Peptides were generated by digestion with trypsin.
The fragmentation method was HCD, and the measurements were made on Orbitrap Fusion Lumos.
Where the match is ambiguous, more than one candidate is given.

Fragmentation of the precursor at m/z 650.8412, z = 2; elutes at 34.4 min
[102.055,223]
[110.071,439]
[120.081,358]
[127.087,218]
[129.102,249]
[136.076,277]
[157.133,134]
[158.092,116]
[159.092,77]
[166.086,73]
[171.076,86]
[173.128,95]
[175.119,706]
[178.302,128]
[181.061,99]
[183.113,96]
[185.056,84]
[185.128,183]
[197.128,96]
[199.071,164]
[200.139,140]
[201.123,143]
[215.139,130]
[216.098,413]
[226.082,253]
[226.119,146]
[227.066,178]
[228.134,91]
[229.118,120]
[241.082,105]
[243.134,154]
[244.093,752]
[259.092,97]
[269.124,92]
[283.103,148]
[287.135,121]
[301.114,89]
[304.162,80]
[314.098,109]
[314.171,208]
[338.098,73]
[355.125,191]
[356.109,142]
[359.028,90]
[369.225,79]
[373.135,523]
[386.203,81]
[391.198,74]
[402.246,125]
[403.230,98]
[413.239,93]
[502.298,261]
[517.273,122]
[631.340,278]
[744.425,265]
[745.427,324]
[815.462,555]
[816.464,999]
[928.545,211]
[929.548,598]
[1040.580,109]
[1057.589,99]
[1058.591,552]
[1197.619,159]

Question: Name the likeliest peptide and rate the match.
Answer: NEEIAIEVVER
Confidence: very high
Next best: none

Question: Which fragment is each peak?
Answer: 244.093: b2; 175.119: y1; 815.462: y7; 373.135: b3; 216.098: a2; 631.340: y5; 744.425: y6; 502.298: y4; 226.082: b2-18; 102.055: E immonium; 928.545: y8; 314.171: int(EIA); 355.125: b3-18; 185.128: int(IA); 227.066: b2-17; 243.134: int(EI); 201.123: int(EV-28); 356.109: b3-17; 157.133: int(IA-28); 215.139: int(EI-28); 287.135: y2-17; 229.118: int(EV); 158.092: y1-17; 241.082: int(EE-18); 1057.589: y9; 403.230: y3; 259.092: int(EE); 413.239: int(AIEV); 386.203: y3-17; 304.162: y2

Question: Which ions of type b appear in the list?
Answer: b2 and b3.

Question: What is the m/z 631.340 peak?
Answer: The peak at m/z 631.340 is the ion y5, which here means the last 5 residues (EVVER), charge 1+.

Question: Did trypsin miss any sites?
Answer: There are none.